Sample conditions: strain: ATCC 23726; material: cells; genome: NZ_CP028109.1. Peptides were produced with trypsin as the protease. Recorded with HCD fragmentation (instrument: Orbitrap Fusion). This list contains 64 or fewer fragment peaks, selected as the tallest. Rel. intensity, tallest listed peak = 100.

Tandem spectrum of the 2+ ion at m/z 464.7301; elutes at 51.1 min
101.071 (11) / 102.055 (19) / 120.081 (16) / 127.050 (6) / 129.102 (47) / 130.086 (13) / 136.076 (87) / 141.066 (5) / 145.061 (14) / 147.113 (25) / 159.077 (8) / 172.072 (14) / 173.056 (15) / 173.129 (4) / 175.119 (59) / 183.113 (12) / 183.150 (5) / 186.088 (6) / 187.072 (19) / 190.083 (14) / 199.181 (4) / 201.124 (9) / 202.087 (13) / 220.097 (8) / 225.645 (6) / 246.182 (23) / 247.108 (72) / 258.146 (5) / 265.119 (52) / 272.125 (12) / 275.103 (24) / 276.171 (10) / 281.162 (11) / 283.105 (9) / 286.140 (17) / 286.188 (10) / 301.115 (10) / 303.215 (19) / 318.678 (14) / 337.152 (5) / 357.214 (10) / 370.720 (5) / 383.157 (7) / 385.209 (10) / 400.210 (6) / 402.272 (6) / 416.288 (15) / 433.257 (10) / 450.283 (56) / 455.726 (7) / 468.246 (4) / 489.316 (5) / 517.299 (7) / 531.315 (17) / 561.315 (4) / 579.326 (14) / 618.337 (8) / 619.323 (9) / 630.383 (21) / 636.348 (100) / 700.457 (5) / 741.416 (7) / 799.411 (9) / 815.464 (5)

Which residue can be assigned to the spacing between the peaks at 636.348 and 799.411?
Observed 163.063, residue mass 163.063, matched to tyrosine (Y).

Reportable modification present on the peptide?
No, none to report.

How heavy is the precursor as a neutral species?
927.446 Da; that is (m/z − 1.00728) times 2.

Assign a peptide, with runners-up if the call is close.
  EYGEFKR (99%)

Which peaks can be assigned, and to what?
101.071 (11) unassigned / 102.055 (19) a1 / 120.081 (16) Imm-F / 127.050 (6) unassigned / 129.102 (47) unassigned / 130.086 (13) unassigned / 136.076 (87) Imm-Y / 141.066 (5) unassigned / 145.061 (14) unassigned / 147.113 (25) unassigned / 159.077 (8) internal-GE-CO / 172.072 (14) unassigned / 173.056 (15) unassigned / 173.129 (4) unassigned / 175.119 (59) y1 / 183.113 (12) unassigned / 183.150 (5) unassigned / 186.088 (6) unassigned / 187.072 (19) internal-GE / 190.083 (14) unassigned / 199.181 (4) unassigned / 201.124 (9) unassigned / 202.087 (13) unassigned / 220.097 (8) unassigned / 225.645 (6) unassigned / 246.182 (23) unassigned / 247.108 (72) unassigned / 258.146 (5) unassigned / 265.119 (52) a2 / 272.125 (12) unassigned / 275.103 (24) b2-H2O / 276.171 (10) internal-FK / 281.162 (11) y4-H2O++ / 283.105 (9) unassigned / 286.140 (17) unassigned / 286.188 (10) y2-NH3 / 301.115 (10) unassigned / 303.215 (19) y2 / 318.678 (14) y5++ / 337.152 (5) unassigned / 357.214 (10) unassigned / 370.720 (5) unassigned / 383.157 (7) unassigned / 385.209 (10) unassigned / 400.210 (6) y6++ / 402.272 (6) unassigned / 416.288 (15) unassigned / 433.257 (10) y3-NH3 / 450.283 (56) y3 / 455.726 (7) precursor-H2O++ / 468.246 (4) unassigned / 489.316 (5) unassigned / 517.299 (7) unassigned / 531.315 (17) unassigned / 561.315 (4) y4-H2O / 579.326 (14) y4 / 618.337 (8) y5-H2O / 619.323 (9) y5-NH3 / 630.383 (21) unassigned / 636.348 (100) y5 / 700.457 (5) unassigned / 741.416 (7) unassigned / 799.411 (9) y6 / 815.464 (5) unassigned